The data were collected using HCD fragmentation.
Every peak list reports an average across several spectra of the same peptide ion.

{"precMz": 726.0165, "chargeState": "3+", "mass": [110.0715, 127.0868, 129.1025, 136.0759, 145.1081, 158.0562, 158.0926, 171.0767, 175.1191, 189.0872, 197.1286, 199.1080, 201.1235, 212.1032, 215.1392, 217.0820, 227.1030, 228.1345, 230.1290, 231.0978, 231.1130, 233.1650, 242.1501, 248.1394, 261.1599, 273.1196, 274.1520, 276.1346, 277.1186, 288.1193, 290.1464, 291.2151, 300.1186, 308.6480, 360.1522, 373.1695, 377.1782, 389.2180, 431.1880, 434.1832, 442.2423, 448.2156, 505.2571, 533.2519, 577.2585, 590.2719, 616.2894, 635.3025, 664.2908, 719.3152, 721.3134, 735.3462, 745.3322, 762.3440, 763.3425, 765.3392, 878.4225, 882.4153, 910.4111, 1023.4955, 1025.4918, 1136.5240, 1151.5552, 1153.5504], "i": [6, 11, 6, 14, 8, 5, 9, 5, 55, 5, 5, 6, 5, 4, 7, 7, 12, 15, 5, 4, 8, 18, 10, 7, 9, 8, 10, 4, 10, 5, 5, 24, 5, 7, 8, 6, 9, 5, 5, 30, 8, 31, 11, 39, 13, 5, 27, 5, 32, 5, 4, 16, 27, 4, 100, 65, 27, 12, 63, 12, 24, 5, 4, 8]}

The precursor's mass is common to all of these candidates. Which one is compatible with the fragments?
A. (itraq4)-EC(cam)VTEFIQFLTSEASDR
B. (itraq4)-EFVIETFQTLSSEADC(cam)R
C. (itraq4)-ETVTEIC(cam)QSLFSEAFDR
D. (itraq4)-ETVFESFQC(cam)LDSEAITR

The answer is (itraq4)-EC(cam)VTEFIQFLTSEASDR, option A.

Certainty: secure
Interpreted peaks: b5 = 763.3425 | y7 = 765.3392 | b6 = 910.4111 | y1 = 175.1191 | b3 = 533.2519 | y6 = 664.2908 | y4 = 448.2156 | b2 = 434.1832 | b4-H2O = 616.2894 | b5-H2O = 745.3322 | y8 = 878.4225 | y9 = 1025.4918 | internal-FI-CO = 233.1650 | a5 = 735.3462 | y5 = 577.2585 | a6 = 882.4153 | b7 = 1023.4955 | a3 = 505.2571 | b1 = 274.1520 | internal-EF = 277.1186 | internal-IQ = 242.1501 | y1-NH3 = 158.0926 | internal-FI = 261.1599 | y3 = 377.1782 | y3-NH3 = 360.1522 | cleaved tag = 145.1081 | y10 = 1153.5504 | y2-NH3 = 273.1196 | internal-LT = 215.1392 | internal-SE = 217.0820 | internal-QF-CO = 248.1394 | internal-TS = 189.0872 | y4-NH3 = 431.1880 | internal-TS-H2O = 171.0767 | y10-NH3 = 1136.5240 | y2 = 290.1464 | internal-LT-H2O = 197.1286 | internal-SEA = 288.1193 | internal-VT = 201.1235 | internal-FIQ = 389.2180 | internal-QF = 276.1346 | b8 = 1151.5552 | internal-TE = 231.0978